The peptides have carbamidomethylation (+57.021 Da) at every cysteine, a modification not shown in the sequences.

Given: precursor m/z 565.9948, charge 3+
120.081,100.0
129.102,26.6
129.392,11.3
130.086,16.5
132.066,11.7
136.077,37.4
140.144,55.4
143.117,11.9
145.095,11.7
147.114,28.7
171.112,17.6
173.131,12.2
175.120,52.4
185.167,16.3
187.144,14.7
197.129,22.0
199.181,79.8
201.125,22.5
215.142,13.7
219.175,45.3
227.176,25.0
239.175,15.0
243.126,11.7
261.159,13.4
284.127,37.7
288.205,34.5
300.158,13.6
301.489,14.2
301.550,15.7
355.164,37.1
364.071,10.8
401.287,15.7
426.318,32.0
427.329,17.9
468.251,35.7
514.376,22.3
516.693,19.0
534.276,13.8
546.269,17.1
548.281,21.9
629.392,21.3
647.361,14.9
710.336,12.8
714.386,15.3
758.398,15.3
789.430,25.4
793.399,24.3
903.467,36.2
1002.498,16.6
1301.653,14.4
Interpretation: LLPADALVNCDLLLR
Estimated probability: 99%
Formula: C75H130N20O22S
Error: +13.9 ppm
Protein match: TBC1 domain family member 4 (TBC1D4, O60343)
Organism: Homo sapiens
Neutral mass: 1694.963 Da
Residues whose order the peaks leave open: P3-V8
Assignments: y1 (175.120) | y2 (288.205) | y3 (401.287) | y4 (514.376) | y5 (629.392) | y6 (789.430) | y7 (903.467) | b2 (227.176) | a2 (199.181) | int. PAD (284.127) | int. DAL (300.158) | int. PADA (355.164)

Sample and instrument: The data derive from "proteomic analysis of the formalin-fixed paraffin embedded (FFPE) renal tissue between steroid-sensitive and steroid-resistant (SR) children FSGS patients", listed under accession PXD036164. Sample origin: Homo sapiens. Sample conditions: material: kidney biopsy, formalin-fixed paraffin-embedded; clinical group: focal segmental glomerulosclerosis (children). Peptides were produced with trypsin as the protease. Fragmentation by HCD; spectra measured on Q Exactive HF.